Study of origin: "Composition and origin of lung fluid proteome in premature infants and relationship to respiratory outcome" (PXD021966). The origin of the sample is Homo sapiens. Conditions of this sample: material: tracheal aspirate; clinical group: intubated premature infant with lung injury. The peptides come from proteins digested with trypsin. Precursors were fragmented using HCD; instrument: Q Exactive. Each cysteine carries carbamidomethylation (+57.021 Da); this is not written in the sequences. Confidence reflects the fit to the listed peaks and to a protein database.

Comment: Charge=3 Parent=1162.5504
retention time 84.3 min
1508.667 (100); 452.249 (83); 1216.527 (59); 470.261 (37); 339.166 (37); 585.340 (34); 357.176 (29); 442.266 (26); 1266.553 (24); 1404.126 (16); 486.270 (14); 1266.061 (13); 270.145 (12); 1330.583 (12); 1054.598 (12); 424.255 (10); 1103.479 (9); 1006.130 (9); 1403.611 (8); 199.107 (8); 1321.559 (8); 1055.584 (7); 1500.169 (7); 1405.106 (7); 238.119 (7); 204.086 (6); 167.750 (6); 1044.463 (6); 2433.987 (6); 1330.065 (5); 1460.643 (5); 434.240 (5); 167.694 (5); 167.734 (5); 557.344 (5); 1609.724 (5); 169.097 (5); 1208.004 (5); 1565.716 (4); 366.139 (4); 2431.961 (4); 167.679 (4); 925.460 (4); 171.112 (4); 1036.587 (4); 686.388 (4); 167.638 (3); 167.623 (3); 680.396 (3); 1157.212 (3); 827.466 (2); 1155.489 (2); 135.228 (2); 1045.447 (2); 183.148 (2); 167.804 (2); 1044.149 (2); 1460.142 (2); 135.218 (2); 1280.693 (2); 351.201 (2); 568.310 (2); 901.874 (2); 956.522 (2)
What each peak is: internal-PA (169.10) | a2 (171.11) | b2 (199.11) | b3 (270.15) | b4-H2O (339.17) | b4 (357.18) | a5 (442.27) | b5-H2O (452.25) | b5 (470.26) | internal-PLFQ (486.27) | internal-PLFQV (585.34) | b7 (680.40) | b8 (827.47) | y7 (925.46) | b10-H2O (1036.59) | b10 (1054.60) | y18^2 (1103.48) | y20-NH3^2 (1208.00) | y20^2 (1216.53) | y21^2 (1266.06) | y21^2 13C (1266.55) | b12 (1280.69) | y22-NH3^2 (1321.56) | y22^2 (1330.07) | y23^2 (1403.61) | y24^2 (1460.14) | y24^2 13C (1460.64) | y25-NH3^2 (1500.17) | y25^2 (1508.67)
Matches:
  TPASIPLFQVPEPVTSCEAYEEDRETFMNK | 90%
Modifications: only the fixed ones
Chemical formula: C153H233N37O52S2
Precursor error: +3.6 ppm
Explained intensity: 77%
Bonds covered: 11 of 29
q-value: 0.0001
Observed mass: 3484.629 Da